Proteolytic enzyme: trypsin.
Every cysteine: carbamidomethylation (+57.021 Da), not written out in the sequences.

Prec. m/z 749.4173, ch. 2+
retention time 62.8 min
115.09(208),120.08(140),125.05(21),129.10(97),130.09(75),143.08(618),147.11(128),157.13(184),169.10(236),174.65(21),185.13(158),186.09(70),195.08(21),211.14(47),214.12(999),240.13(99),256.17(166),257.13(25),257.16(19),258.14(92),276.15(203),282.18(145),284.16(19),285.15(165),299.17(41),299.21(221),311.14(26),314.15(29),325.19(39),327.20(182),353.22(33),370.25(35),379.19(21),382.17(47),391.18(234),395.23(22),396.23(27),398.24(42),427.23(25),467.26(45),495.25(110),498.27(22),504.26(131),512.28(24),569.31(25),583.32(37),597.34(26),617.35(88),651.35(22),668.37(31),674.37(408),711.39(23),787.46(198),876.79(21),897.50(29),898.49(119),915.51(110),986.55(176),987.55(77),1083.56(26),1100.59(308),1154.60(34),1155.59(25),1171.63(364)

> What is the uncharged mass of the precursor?
M = (m/z − 1.00728) × 2 = 1496.820 Da.

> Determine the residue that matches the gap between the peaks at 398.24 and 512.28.
Gap of 114.04 observed, consistent with residue mass 114.04 for asparagine (N).

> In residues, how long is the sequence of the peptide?
It contains 15 residues.

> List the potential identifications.
1. AAALANAQLGLIDEK | 99%

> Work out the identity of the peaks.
{"b_3": 214.12, "b_2": 143.08, "y_6": 674.37, "y_11": 1171.63, "y_10": 1100.59, "y_3": 391.18, "a_4": 299.21, "a_2": 115.09, "y_2": 276.15, "y_7": 787.46, "int(AL-CO)": 157.13, "b_4": 327.20, "y_9": 986.55, "int(AAL)": 256.17, "int(AL)": 185.13, "y_4": 504.26, "y_1": 147.11, "y_8-NH3": 898.49, "y_8": 915.51, "b_6-NH3": 495.25, "y_1-H2O": 129.10, "y_2-H2O": 258.14, "y_5": 617.35, "y_1-NH3": 130.09, "int(AN)": 186.09, "b_5": 398.24, "int(LAN)": 299.17, "b_7": 583.32, "a_5": 370.25, "y_11-NH3": 1154.60, "int(NAQ)": 314.15, "y_8-H2O": 897.50, "y_10-NH3": 1083.56, "int(NAQL)": 427.23, "int(ANA)": 257.13, "b_6": 512.28}